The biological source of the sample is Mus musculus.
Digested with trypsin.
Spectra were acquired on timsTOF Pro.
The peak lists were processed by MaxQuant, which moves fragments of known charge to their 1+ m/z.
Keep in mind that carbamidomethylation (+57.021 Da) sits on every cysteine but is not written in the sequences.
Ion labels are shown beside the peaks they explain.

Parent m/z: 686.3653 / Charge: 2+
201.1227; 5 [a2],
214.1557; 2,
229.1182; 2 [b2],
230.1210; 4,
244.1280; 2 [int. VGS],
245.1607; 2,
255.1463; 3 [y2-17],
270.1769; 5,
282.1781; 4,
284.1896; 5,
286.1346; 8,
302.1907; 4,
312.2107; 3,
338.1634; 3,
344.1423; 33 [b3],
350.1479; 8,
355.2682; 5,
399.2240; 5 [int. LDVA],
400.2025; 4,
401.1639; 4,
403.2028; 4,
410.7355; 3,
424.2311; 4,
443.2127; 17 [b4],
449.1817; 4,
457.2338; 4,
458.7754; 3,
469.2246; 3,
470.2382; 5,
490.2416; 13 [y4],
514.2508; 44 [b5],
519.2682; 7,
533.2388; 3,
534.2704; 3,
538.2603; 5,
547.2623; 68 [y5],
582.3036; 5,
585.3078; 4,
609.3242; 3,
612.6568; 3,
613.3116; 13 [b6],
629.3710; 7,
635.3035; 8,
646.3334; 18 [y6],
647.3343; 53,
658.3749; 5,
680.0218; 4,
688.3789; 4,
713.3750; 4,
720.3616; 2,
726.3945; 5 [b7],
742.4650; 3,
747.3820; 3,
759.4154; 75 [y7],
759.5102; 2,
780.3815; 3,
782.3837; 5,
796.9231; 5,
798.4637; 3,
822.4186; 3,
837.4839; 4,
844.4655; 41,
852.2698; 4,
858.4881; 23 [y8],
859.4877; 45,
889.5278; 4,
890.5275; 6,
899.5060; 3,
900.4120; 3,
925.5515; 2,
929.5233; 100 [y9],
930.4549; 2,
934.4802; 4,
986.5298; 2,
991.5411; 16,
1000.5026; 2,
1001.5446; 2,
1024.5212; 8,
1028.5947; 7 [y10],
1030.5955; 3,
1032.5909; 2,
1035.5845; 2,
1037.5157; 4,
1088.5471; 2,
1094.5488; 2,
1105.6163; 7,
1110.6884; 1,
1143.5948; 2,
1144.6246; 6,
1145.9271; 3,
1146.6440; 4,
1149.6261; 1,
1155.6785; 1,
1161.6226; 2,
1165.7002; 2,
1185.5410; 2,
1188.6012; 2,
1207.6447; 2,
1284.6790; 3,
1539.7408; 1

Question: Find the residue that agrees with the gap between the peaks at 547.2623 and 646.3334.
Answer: The difference is 99.0711, which corresponds to valine (V), residue mass 99.0684.

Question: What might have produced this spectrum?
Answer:
#1 DLDVAVLVGSMPR, confident, 99%

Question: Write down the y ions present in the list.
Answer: y4, y5, y6, y7, y8, y9 and y10.

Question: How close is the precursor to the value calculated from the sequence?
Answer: Taking 686.3687 as the calculated m/z, the error equals -4.9 ppm.